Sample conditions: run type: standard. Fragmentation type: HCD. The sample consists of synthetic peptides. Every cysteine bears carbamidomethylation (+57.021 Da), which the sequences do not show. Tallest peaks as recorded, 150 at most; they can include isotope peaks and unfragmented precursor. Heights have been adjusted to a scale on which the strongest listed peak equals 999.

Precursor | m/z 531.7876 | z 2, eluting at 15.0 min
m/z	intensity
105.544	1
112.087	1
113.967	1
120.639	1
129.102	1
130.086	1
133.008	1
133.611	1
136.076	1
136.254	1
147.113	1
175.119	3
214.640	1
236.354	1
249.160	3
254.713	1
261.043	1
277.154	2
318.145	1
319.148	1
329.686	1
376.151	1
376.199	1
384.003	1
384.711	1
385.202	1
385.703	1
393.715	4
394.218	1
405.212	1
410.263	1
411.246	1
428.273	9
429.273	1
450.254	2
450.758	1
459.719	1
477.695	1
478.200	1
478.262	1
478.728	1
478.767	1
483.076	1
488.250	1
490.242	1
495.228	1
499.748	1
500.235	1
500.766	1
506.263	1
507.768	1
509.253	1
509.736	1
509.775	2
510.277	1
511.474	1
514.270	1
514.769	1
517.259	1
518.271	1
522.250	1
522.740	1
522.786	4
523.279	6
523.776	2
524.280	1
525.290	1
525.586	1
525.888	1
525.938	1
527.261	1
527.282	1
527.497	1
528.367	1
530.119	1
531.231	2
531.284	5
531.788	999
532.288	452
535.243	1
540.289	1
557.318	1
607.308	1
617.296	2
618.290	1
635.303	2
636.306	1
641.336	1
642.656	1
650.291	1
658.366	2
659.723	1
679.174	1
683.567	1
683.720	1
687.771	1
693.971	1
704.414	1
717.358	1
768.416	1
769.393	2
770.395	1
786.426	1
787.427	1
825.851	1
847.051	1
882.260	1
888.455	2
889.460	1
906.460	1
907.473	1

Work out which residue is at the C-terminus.
Arginine (R)

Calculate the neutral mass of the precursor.
Take the m/z, subtract 1.00728, multiply what remains by 2, and you get 1061.561 Da.

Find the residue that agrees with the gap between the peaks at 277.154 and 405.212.
The distance between the peaks is 128.058, which fits the residue mass of glutamine (Q), 128.059.

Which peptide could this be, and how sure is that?
YLQTEPRR
Conf.: very high, 99%

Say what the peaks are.
175.12,y(1)
428.27,y(3)
557.32,y(4)
658.37,y(5)
329.69,y(5)(2+)
786.43,y(6)
393.72,y(6)(2+)
450.25,y(7)(2+)
277.15,b(2)
405.21,b(3)
506.26,b(4)
635.30,b(5)
888.46,b(7)
410.26,y(3)-18
411.25,y(3)-17
540.29,y(4)-17
641.34,y(5)-17
768.42,y(6)-18
769.39,y(6)-17
384.71,y(6)-18(2+)
385.20,y(6)-17(2+)
488.25,b(4)-18
617.30,b(5)-18
249.16,a(2)
607.31,a(5)
522.79,precursor-18(2+)
523.28,precursor-17(2+)
531.79,precursor(2+)
112.09,imm R-17
136.08,imm Y
385.70,y(6)-17(2+)+i
394.22,y(6)(2+)+i
429.27,y(3)+i
450.76,y(7)(2+)+i
523.78,precursor-17(2+)+i
524.28,precursor-17(2+)+2i
532.29,precursor(2+)+i
636.31,b(5)+i
770.40,y(6)-17+i
787.43,y(6)+i
889.46,b(7)+i

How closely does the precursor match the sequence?
Referenced to the computed m/z of 531.7882, the error is -1.1 ppm.

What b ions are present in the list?
b2, b3, b4, b5 and b7.

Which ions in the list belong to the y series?
y1, y3, y4, y5, y6 and y7.